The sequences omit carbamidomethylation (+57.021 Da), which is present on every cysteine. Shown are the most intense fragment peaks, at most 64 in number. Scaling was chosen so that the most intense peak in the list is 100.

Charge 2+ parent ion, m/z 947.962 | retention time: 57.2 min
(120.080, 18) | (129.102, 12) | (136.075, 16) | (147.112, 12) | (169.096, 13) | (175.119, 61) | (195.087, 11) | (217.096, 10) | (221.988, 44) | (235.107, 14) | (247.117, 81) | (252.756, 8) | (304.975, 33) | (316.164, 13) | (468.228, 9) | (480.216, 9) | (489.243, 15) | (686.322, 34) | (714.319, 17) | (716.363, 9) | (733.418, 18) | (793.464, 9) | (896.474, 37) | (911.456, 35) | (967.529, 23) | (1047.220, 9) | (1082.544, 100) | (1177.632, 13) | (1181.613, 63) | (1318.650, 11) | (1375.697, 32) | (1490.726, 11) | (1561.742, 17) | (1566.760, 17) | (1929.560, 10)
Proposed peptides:
* FSVADGHVDAYSTSAVLR [0.99]
Modified residues: none | Formula: C83H127N23O28 | Explained intensity: 60% | Backbone bonds with an ion: 11 of 17 | Protein match: Liprin-alpha 1 (Ppfia1, B8QI33) | Protein's organism: Mus musculus | Residues whose order the peaks leave open: F1-S2, S12-L17
Peak assignments:
| m/z | ion |
|---|---|
| 175.119 | y_1+ |
| 733.418 | y_7+ |
| 896.474 | y_8+ |
| 967.529 | y_9+ |
| 1082.544 | y_10+ |
| 1181.613 | y_11+ |
| 1318.650 | y_12+ |
| 1375.697 | y_13+ |
| 1490.726 | y_14+ |
| 1561.742 | y_15+ |
| 235.107 | b_2+ |
| 714.319 | b_7+ |
| 217.096 | b_2-H2O+ |
| 316.164 | b_3-H2O+ |
| 686.322 | a_7+ |
| 195.087 | internal GH |
| 120.080 | F immonium |
| 136.075 | Y immonium |

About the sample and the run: This sample is of Mus musculus origin. Sample conditions: material: male germ cells; fraction: fraction 2. The protease here was trypsin. Which instrument and fragmentation? Q Exactive HF and HCD.